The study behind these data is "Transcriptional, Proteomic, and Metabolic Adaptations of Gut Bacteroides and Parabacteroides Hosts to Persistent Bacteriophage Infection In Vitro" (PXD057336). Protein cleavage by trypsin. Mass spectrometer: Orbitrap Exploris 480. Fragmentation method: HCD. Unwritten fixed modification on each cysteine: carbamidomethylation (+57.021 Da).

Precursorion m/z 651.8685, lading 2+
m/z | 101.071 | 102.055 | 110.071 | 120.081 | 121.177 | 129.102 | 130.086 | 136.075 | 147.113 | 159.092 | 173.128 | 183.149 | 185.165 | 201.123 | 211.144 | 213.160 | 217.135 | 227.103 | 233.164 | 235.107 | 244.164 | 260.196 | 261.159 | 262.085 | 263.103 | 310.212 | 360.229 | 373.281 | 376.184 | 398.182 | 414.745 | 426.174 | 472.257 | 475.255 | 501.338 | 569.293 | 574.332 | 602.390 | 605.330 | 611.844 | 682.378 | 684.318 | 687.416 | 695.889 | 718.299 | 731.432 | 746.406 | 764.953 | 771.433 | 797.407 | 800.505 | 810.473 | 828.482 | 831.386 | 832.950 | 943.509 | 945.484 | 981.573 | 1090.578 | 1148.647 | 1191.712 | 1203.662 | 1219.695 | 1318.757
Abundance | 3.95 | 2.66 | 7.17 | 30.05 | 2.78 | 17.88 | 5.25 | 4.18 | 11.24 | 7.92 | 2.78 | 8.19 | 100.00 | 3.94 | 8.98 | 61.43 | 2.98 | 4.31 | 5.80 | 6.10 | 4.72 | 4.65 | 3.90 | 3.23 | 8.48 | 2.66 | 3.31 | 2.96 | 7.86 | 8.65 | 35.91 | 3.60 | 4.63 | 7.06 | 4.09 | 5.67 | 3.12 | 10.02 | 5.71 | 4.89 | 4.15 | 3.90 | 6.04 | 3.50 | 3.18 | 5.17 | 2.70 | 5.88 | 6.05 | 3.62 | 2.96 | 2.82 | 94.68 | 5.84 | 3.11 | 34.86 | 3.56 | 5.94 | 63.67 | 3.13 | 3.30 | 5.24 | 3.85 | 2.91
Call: VLFDPETGALLK (99%)
Mods: none
Calculated monoisotopic mass: 1301.7231 Da
Precursor mass error: -0.5 ppm
Matched intensity: 77%
Cleavages seen: 10 of 11
Precursor neutral mass: 1301.722 Da
Peak annotations: 185.165 = a2+, 828.482 = y8+, 1090.578 = y10+, 213.160 = b2+, 414.745 = y8++, 943.509 = y9+, 120.081 = F immonium, 129.102 = y1-H2O+, 147.113 = y1+, 602.390 = y6+, 263.103 = int FD, 376.184 = int LFD, 475.255 = b4+, 235.107 = int FD-CO, 233.164 = int LF-CO, 569.293 = int PETGAL, 130.086 = y1-NH3+, 1203.662 = y11+, 731.432 = y7+, 260.196 = y2+, 472.257 = y9++, 227.103 = int PE, 501.338 = y5+, 261.159 = int LF, 360.229 = b3+, 373.281 = y3+, 810.473 = y8-H2O+, 102.055 = E immonium